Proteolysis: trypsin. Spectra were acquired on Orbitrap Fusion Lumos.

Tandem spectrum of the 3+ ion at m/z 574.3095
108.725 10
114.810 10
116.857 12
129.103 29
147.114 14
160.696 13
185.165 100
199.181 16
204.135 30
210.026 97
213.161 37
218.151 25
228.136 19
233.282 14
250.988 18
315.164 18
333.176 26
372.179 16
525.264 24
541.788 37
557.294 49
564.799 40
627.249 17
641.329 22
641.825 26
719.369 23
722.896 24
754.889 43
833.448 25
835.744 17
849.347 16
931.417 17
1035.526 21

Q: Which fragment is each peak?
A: y1 at 147.114, y2 at 218.151, y3 at 333.176, y8 at 833.448, y10 at 1035.526, y12²⁺ at 641.329, y14²⁺ at 719.369, y15²⁺ at 754.889, b2 at 213.161, y1-H2O at 129.103, y3-H2O at 315.164, a2 at 185.165, int AGV at 228.136, y12²⁺ M+1 at 641.825

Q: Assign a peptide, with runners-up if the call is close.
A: VLAGVVM[+15.9949]TTGTDVKDAK
Confidence: firm

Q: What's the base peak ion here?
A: m/z 185.165, ion a2, the first 2 residues (VL), charge 1+, minus CO.

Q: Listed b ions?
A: b2.

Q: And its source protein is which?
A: Double-stranded RNA-specific editase 1 (ADARB1, P78563), residues 351 to 367.